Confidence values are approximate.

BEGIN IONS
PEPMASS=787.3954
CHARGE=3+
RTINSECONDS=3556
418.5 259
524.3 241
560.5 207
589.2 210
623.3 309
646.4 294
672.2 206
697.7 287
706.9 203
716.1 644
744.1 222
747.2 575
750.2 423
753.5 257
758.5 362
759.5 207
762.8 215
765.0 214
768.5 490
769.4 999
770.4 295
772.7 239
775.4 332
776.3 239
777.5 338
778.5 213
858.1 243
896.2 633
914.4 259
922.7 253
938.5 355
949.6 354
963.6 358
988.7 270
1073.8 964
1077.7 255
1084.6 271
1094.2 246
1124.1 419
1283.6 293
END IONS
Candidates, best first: {"LTGIK(cam)HELQANC(cam)YEEVKDR": "65%", "LTGIKH(cam)ELQANC(cam)YEEVKDR": "15%", "LTGIKHE(cam)LQANC(cam)YEEVKDR": "5%"}
Protein: Cofilin 1 (CFL1, A0A8C0RK39) | Location: 162-180 | Species: Canis lupus | Neutral mass: 2359.164 Da
Ion assignments (top candidate):
- y(5), 646.4
- y(17)+++, 716.1
- y(12)++, 762.8
- y(6), 775.4
- b(14)++, 858.1
- y(14)++, 896.2
- b(15)++, 922.7
- y(7), 938.5
- b(8), 949.6
- y(15)++, 988.7
- y(17)++, 1073.8
- b(9), 1077.7
- b(18)-H2O++, 1084.6
- y(18)++, 1124.1
- y(10), 1283.6

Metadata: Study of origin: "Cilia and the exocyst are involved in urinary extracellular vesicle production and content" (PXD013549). The sample comes from Canis lupus familiaris. EVs from conditioned medium isolated by differential ultracentrifugation (143,000 x g); reduced, alkylated, trypsin-digested with deoxycholate, Strata-X cleanup; nano-LC C18 5–50% acetonitrile gradient on Orbitrap Elite. Experimental condition: strain: MDCK; material: extracellular vesicles from conditioned medium; medium: MEM with 5% exosome-depleted FBS; extract: ultracentrifugation pellet, tryptic digest. Enzyme: trypsin. Tandem mass spectra were obtained on LTQ Orbitrap Elite. Fragment tolerance: 0.5 m/z.